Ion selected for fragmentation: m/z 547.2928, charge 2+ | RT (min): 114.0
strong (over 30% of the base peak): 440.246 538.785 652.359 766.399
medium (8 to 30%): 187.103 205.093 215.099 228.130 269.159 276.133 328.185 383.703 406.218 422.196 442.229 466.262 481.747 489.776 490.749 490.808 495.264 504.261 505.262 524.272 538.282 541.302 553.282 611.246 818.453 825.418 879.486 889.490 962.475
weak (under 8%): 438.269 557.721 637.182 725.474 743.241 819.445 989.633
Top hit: DVINVFHHL
Certainty: 99%
Modifications: none | Calculated mass: 1092.5716 Da | Share of listed intensity explained: 64% | Bond coverage: 8 of 8 | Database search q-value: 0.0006 | Protein: Cyclin-L1 (CCNL1, Q9UK58) | Precursor neutral mass: 1092.571 Da | Order not fixed by the main ion series: none
Assignments: b2 at 215.099; y2 at 269.159; b3 at 328.185; y6++ at 383.703; y3 at 406.218; y7++ at 440.246; b4 at 442.229; b8++ at 481.747; y8++ at 489.776; b5-NH3 at 524.272; p-H2O++ at 538.282; p-NH3++ at 538.785; b5 at 541.302; y4 at 553.282; y5 at 652.359; y6 at 766.399; b7 at 825.418; y7 at 879.486; b8 at 962.475

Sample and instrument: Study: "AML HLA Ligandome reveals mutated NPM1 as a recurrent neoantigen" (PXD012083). The material is from Homo sapiens. The study profiles HLA class I and class II (HLA-DR) ligandomes of primary acute myeloid leukemia tumor samples and two AML cell lines to look for endogenous neoantigens from recurrent shared mutations such as NPM1. Thirteen patient PBMC samples were each measured three times with complementary acquisition methods on an Orbitrap Elite, and the cell lines were measured on a Fusion Lumos. Conditions of this sample: material: peripheral blood mononuclear cells; clinical group: acute myeloid leukemia; extract: HLA-bound peptides (immunoprecipitation). Keep in mind that nobody digested this sample with a protease before measuring it. The data were collected using CID fragmentation.